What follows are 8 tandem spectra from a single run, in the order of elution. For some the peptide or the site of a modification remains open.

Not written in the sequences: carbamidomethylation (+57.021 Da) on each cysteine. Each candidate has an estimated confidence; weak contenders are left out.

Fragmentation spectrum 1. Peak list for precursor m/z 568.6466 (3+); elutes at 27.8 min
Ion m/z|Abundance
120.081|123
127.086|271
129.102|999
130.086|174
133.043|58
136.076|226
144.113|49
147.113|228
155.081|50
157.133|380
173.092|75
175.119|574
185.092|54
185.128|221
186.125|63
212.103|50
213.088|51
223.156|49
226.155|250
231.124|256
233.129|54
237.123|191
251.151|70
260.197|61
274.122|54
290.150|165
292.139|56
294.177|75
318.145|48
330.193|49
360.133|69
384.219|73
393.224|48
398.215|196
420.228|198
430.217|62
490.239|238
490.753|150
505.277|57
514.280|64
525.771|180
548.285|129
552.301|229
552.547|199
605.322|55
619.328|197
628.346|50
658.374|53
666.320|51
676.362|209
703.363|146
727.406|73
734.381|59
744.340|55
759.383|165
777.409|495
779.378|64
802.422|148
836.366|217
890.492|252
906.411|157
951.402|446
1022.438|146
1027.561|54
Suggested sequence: EAKHPIHLTADTTLR isolated at M+1 - 0.85 or another sequence or form - 0.15
Explained intensity: 21%; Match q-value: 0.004
Explained peaks:
a2 173.092
y1 175.119
y3-H2O²⁺ 186.125
b7-H2O²⁺ 398.215
b9-H2O²⁺ 505.277
b9²⁺ 514.280
y5 605.322
b6-H2O 658.374
y6 676.362
y7 777.409
y8 890.492
b9 1027.561

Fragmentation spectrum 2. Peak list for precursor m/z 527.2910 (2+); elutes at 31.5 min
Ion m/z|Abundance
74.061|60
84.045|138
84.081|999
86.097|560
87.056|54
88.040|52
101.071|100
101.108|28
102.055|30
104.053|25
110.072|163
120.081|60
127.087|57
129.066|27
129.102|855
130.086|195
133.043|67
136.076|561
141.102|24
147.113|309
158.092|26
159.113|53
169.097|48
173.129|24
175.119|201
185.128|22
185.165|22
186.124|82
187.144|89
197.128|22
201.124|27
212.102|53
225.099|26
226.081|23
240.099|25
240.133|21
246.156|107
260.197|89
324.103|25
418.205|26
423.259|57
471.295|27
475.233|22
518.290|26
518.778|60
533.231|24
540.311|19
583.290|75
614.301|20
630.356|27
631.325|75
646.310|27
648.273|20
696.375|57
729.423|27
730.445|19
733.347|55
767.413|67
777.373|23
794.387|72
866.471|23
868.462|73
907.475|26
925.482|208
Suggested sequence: KGTALCYLK - 0.99
Explained intensity: 73%; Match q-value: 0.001
Explained peaks:
immonium T 74.061
immonium K-NH3 84.081
immonium L/I 86.097
a1 101.108
y1-H2O 129.102
y1-NH3 130.086
immonium C(cam) 133.043
immonium Y 136.076
y1 147.113
b2-NH3 169.097
AL internal 185.128
b2 186.124
y2 260.197
CY internal 324.103
y3 423.259
b5 471.295
precursor-H2O²⁺ 518.290
precursor-NH3²⁺ 518.778
y4 583.290
b6-NH3 614.301
b6 631.325
y5 696.375
y6 767.413
b7 794.387
y7 868.462
b8 907.475
y8 925.482

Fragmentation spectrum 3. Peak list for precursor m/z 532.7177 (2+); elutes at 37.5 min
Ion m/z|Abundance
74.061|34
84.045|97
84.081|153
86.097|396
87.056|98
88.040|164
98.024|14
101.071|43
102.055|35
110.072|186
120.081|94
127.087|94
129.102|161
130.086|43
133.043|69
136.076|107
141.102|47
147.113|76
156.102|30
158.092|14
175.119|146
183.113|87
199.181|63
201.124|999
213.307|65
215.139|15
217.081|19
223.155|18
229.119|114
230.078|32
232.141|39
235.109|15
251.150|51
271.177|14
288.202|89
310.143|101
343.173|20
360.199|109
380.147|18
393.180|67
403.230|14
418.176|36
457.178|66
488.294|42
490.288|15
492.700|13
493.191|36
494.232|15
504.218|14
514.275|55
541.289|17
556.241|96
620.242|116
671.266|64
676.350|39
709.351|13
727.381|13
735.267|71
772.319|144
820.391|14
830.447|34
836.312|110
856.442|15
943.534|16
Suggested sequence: DLTDYM[Oxidation]M[Dioxidation]K - 0.90
Explained intensity: 61%; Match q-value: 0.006
Explained peaks:
immonium T 74.061
immonium K-NH3 84.081
immonium L/I 86.097
a1 88.040
y1-H2O 129.102
y1-NH3 130.086
immonium Y 136.076
y1 147.113
a2 201.124
LT internal 215.139
TD internal 217.081
b2 229.119
y2 310.143
TDY internal 380.147
y3-CH4SO 393.180
y3 457.178
y4-CH4SO 556.241
y4 620.242
y5-CH4SO 671.266
y5 735.267
y6-CH4SO 772.319
y6 836.312

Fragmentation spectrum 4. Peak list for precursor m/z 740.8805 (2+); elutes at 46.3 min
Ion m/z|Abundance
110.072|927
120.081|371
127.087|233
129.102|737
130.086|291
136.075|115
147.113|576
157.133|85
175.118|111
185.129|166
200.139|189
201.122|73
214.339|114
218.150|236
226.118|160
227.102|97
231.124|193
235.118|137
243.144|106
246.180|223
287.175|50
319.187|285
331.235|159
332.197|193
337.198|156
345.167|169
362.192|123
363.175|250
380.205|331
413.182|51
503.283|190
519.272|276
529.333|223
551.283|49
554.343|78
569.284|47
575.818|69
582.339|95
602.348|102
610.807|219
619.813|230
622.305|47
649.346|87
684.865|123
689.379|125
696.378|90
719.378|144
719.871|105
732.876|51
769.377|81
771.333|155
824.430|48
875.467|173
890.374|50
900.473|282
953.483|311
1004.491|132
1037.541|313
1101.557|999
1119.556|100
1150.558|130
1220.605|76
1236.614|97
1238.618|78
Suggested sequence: AK[Carbamyl]HPEWSVGDIAK - 0.55 or [Carbamyl]-AKHPEWSVGDIAK - 0.35
The site of the modification is ambiguous.
Explained peaks (top candidate):
immonium H 110.072
y1-H2O 129.102
y1-NH3 130.086
y1 147.113
IA-CO internal 157.133
IA internal 185.129
y2-H2O 200.139
y2-NH3 201.122
y2 218.150
b2-NH3 226.118
PE internal 227.102
HP internal 235.118
b2 243.144
y3 331.235
b3-H2O 362.192
b3-NH3 363.175
b3 380.205
PEW internal 413.182
y5 503.283
y10²⁺ 551.283
y6 602.348
y11-H2O²⁺ 610.807
y11²⁺ 619.813
y7 689.379
y8 875.467
y10 1101.557
y11-H2O 1220.605
y11 1238.618

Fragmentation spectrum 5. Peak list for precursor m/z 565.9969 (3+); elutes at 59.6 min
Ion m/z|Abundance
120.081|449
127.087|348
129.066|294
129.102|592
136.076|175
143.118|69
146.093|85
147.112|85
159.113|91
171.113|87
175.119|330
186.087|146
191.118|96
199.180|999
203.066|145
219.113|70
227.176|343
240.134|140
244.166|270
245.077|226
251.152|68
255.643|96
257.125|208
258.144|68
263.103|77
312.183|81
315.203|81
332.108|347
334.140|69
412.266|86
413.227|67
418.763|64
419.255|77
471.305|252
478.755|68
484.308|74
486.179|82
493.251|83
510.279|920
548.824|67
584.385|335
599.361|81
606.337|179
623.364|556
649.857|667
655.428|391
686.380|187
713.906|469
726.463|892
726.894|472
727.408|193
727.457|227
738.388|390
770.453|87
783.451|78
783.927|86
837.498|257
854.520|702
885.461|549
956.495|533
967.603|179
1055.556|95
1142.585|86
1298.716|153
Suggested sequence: LLK[Carbamyl]SDEIQAALRAPK - 0.80 or [Carbamyl]-LLKSDEIQAALRAPK - 0.10
The site of the modification is ambiguous.
Explained peaks (top candidate):
y1-H2O 129.102
y1 147.112
a2 199.180
SD internal 203.066
b2 227.176
y2 244.166
DE internal 245.077
y3 315.203
SDE internal 332.108
AALR internal 412.266
b7-NH3²⁺ 413.227
y8-NH3²⁺ 419.255
y4 471.305
y9²⁺ 484.308
y10²⁺ 548.824
y5 584.385
y11²⁺ 606.337
y12²⁺ 649.857
y6 655.428
y7 726.463
y13-NH3²⁺ 726.894
y14-NH3²⁺ 783.451
y8-NH3 837.498
y8 854.520
y9 967.603
y12 1298.716

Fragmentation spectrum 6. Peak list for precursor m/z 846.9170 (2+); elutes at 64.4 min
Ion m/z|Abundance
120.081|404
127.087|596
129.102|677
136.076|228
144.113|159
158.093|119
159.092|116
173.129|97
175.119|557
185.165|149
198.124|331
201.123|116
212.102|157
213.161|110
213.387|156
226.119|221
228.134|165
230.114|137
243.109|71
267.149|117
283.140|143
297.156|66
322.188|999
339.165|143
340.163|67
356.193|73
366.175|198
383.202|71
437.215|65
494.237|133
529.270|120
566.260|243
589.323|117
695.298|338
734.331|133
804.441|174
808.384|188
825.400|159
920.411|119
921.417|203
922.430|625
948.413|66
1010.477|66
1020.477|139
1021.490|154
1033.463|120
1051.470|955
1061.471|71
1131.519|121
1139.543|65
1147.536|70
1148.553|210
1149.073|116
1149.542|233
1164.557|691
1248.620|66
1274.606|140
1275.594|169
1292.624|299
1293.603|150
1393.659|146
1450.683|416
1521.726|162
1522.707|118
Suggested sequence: K[Carbamyl]AGTQIENIEEDFR - 0.45 or [Carbamyl]-KAGTQIENIEEDFR - 0.40
The site of the modification is ambiguous.
Explained peaks (top candidate):
immonium F 120.081
a1 144.113
y1-NH3 158.093
y1 175.119
TQ-H2O internal 212.102
b2-NH3 226.119
NI internal 228.134
TQ internal 230.114
b3-NH3 283.140
y2 322.188
b4-H2O 383.202
y3 437.215
b5 529.270
y4 566.260
y5 695.298
y6 808.384
y7 922.430
y8-H2O 1033.463
y8 1051.470
y9-NH3 1147.536
y9 1164.557
y10-H2O 1274.606
y10-NH3 1275.594
y10 1292.624
y11 1393.659
y12 1450.683
y13 1521.726

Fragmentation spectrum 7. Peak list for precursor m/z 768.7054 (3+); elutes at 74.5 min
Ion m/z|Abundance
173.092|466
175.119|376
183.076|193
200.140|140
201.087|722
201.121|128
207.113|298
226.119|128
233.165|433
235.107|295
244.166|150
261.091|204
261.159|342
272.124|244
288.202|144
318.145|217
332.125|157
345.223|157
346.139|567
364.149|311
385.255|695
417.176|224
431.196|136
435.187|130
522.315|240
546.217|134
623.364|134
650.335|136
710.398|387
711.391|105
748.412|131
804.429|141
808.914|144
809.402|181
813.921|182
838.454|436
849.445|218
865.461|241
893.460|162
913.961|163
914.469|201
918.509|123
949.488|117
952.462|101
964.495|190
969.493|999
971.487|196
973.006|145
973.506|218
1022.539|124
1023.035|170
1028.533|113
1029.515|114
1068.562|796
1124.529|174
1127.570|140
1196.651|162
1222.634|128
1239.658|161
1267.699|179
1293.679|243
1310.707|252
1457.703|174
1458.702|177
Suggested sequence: unassigned

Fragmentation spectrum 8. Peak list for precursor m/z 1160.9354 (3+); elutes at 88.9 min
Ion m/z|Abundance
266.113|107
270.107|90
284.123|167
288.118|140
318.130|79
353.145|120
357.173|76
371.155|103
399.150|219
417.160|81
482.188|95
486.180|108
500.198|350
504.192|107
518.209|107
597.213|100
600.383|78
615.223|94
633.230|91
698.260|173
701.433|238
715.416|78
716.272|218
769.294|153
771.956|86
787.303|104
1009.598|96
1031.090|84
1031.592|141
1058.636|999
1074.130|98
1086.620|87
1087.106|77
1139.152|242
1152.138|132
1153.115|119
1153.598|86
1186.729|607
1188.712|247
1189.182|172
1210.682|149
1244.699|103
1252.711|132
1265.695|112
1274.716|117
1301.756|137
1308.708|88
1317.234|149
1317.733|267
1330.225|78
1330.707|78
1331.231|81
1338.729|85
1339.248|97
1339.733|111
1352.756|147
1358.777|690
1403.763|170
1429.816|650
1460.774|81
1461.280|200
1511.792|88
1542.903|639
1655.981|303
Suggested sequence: no peptide assigned

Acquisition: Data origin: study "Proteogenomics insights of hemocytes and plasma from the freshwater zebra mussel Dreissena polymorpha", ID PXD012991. Biological source: Dreissena polymorpha. Digested with trypsin. Tandem mass spectra were obtained on Q Exactive.